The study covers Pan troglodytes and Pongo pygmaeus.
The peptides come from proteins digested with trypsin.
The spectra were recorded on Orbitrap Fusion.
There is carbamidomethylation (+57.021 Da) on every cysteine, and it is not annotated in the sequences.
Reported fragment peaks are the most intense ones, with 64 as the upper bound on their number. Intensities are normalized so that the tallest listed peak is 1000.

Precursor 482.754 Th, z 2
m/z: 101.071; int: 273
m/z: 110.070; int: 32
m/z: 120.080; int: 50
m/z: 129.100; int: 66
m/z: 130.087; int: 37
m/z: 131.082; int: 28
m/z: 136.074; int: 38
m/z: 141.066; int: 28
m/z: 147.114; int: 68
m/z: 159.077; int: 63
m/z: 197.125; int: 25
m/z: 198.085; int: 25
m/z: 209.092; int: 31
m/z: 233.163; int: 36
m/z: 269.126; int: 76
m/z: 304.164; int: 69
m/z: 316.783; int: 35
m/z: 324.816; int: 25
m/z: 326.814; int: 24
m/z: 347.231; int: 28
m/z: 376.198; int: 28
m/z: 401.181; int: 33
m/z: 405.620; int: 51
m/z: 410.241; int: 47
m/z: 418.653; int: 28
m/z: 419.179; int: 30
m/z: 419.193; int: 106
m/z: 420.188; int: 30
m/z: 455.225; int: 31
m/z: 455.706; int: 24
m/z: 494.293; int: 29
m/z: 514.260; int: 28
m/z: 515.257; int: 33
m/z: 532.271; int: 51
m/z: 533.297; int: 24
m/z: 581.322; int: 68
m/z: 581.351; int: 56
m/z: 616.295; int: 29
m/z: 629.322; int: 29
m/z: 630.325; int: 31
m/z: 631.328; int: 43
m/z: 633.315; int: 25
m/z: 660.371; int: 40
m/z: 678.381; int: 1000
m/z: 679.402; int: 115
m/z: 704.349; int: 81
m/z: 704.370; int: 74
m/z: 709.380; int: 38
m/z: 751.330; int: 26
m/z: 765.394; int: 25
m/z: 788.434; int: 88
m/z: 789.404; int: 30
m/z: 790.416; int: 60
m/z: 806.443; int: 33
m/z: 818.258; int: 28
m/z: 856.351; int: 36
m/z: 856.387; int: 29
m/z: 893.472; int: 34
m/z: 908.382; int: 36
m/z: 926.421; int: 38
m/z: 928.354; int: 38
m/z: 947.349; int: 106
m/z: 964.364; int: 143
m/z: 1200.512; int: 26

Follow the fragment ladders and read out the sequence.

The precursor sits at m/z 482.754 with charge 2+, so the neutral mass is 963.493 Da.

y series (read from the C-terminus; start 19.018, water plus a proton):
y1 147.114: +128.096 = K
y3 347.231: +200.117 = a gap (could be L/I + S, or T + V, in either order)
y4 494.293: +147.062 = F
y5 581.322: +87.029 = S
y6 678.381: +97.059 = P
y7 806.443: +128.062 = Q
y8 893.472: +87.029 = S
Gap from the last y ion to MH+: 71.03 = A

These steps get as far as ASQPSF[gap 200.117]K, leaving the gaps open.

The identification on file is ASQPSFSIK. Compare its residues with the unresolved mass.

The gap of 200.117 is SI, calculated 200.116.
The whole peptide comes to 963.503 Da, against 963.493 measured.

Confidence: confident
Labelled peaks:
101.071 → immonium Q
120.080 → immonium F
130.087 → y1-NH3
131.082 → a2
141.066 → b2-H2O
147.114 → y1
159.077 → b2
269.126 → b3-H2O
347.231 → y3
419.193 → int. PSFS
494.293 → y4
581.322 → y5
660.371 → y6-H2O
678.381 → y6
788.434 → y7-H2O
789.404 → y7-NH3
806.443 → y7
893.472 → y8